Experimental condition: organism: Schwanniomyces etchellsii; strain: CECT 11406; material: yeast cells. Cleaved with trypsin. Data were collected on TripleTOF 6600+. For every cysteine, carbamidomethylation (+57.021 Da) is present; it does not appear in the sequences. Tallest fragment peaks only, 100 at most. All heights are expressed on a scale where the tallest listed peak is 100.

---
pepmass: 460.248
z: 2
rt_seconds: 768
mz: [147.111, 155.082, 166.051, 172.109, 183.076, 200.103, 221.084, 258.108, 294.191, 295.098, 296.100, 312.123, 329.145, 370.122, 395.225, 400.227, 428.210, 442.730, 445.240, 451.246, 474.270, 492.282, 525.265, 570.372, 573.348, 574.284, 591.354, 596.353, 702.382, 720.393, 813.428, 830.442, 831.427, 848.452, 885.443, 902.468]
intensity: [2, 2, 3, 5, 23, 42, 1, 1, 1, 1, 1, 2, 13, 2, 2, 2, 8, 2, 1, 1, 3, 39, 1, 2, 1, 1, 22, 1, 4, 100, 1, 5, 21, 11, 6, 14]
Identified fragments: y1 = 147.111 | a2 = 172.109 | b2-NH3 = 183.076 | b2 = 200.103 | int. QE = 258.108 | b3-NH3 = 312.123 | b3 = 329.145 | y3 = 395.225 | b4 = 428.210 | int. VPTF = 445.240 | precursor-H2O^2 = 451.246 | y4-H2O = 474.270 | y4 = 492.282 | b5 = 525.265 | y5-H2O = 573.348 | y5 = 591.354 | y6-H2O = 702.382 | y6 = 720.393 | y7-H2O = 830.442 | y7-NH3 = 831.427 | y7 = 848.452
Top hit: AQEVPTFK
Probability correct: 99%
PTMs: none
Molecular formula: C42H66N10O13
Calculated monoisotopic mass: 918.4811 Da
Backbone bonds with an ion: 6 of 7
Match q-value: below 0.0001
Precursor neutral mass: 918.481 Da
Order not shown by the fragments: T6-F7